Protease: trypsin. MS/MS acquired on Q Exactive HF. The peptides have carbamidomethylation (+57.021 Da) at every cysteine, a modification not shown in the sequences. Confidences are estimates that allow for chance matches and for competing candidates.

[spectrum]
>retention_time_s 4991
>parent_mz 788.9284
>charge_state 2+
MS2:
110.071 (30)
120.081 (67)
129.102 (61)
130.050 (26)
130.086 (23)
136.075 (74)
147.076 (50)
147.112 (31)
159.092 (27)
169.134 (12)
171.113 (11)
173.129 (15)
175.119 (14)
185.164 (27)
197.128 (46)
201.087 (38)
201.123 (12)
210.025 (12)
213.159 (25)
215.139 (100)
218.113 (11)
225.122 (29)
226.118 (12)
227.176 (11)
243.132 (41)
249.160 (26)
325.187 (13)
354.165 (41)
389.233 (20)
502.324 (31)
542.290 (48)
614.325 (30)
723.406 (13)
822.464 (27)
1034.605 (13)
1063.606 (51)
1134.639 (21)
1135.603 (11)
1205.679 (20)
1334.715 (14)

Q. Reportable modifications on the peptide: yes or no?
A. No, nothing to report.

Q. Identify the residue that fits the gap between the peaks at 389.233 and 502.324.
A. The residue mass of leucine or isoleucine (L/I) is 113.084, which matches the gap of 113.091.

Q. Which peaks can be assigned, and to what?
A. y1-18 129.102 | y1-17 130.086 | Y immonium 136.075 | y1 147.112 | int. LV-28 185.164 | int. EA 201.087 | int. LV 213.159 | a2 215.139 | b2-18 225.122 | int. LL 227.176 | b2 243.132 | b3-18 354.165 | y3 389.233 | y4 502.324 | y9 1063.606 | y10 1134.639 | y11 1205.679 | y12 1334.715

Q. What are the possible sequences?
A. EIEAAGYELVLLEK
Estimated confidence: very high, 99%